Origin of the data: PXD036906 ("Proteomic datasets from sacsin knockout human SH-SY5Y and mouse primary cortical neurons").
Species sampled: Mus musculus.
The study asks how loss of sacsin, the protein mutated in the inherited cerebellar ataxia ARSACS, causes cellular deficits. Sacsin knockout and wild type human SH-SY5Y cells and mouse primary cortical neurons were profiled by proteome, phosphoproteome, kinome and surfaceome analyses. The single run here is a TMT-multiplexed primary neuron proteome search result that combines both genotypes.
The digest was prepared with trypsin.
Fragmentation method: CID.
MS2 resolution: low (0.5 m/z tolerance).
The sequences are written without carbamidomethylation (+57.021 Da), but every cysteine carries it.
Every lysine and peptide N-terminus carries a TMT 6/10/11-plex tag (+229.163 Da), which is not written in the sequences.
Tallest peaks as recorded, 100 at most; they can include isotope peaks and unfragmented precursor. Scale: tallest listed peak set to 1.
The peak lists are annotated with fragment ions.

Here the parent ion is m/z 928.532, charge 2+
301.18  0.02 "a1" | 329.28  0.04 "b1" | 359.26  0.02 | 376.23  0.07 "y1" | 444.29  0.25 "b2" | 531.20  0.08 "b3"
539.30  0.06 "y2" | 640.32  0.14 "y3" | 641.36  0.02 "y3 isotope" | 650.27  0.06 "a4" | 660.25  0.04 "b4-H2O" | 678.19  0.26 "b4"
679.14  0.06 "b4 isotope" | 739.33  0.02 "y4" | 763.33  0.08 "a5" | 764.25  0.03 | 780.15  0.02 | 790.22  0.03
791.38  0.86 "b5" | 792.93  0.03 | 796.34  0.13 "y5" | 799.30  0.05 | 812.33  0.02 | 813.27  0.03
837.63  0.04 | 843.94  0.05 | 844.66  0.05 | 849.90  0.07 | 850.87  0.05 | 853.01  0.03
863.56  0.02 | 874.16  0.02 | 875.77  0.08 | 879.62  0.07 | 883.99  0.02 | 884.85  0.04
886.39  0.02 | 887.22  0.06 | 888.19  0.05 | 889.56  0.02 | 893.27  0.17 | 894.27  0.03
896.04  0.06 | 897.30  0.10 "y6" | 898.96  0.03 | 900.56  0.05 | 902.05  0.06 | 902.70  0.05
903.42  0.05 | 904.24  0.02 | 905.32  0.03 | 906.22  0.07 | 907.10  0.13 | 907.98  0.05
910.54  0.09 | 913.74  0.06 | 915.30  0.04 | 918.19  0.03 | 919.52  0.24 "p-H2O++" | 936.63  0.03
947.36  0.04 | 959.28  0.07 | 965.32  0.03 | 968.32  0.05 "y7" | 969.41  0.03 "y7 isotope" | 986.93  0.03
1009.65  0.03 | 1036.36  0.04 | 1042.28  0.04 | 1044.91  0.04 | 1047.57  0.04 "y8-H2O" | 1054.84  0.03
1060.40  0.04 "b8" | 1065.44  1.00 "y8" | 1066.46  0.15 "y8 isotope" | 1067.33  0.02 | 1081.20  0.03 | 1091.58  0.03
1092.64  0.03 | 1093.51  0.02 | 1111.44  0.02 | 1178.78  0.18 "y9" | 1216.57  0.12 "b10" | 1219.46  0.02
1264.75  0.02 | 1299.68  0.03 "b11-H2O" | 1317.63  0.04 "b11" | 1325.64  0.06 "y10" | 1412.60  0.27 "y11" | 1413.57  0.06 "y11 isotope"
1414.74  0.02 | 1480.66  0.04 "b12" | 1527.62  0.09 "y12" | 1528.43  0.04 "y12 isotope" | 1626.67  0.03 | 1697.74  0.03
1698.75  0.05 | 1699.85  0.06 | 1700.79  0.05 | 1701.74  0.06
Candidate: VDSFLPATGVTYK (secure)
Modifications: only the fixed ones
Theoretical neutral mass: 1855.0497 Da
Share of listed intensity explained: 63%
Bonds covered: 12 of 12
Protein's organism: Mus musculus